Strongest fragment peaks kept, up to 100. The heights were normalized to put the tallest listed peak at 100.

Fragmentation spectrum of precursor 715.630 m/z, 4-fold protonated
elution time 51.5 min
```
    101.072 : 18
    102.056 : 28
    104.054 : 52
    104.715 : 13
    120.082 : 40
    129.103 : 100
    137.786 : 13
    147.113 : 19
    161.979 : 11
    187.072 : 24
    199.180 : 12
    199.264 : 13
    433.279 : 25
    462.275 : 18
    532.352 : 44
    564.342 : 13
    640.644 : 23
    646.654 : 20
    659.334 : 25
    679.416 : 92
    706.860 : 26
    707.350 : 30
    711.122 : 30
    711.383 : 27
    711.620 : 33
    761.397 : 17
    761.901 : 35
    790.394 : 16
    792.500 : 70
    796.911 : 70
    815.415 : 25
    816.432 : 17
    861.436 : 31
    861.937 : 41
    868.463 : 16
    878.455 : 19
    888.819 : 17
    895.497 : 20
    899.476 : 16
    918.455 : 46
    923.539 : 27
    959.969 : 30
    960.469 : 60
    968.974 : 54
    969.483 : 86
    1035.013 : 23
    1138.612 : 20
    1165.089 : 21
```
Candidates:
1. KVDEAYNFVRDLAAEGGTMLFVGTKK [90%]
Matched intensity: 66%
Backbone bonds with an ion: 10 of 25
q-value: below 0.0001
Protein's organism: Acididesulfobacillus acetoxydans
Neutral mass: 2858.491 Da
Peak identities: {"102.056": "E immonium", "104.054": "M immonium", "120.082": "F immonium", "129.103": "y1-H2O", "147.113": "y1", "187.072": "EG internal", "433.279": "y4", "462.275": "y8^2", "532.352": "y5", "679.416": "y6", "711.122": "prec-H2O^4", "761.397": "b13^2", "792.500": "y7", "796.911": "b14^2", "861.436": "b15^2", "861.937": "b15^2 iso1", "918.455": "b17^2", "923.539": "y8", "959.969": "b18-H2O^2", "960.469": "b18-NH3^2", "968.974": "b18^2", "969.483": "b18^2 iso1"}

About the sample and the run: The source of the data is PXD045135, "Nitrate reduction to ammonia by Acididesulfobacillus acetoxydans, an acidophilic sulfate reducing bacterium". Organism of origin: Acididesulfobacillus acetoxydans. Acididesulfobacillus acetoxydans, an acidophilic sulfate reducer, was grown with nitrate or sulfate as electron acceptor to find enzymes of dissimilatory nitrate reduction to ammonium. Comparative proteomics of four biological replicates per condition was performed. Experimental condition: strain: DSM 29876; material: cells; medium: anoxic basal medium with glycerol and yeast extract; time: mid-exponential phase; treatment: nitrate as electron acceptor (20 mM nitrate). Protein digestion was performed with trypsin. Note that the data were acquired on Orbitrap Exploris 480 with HCD fragmentation.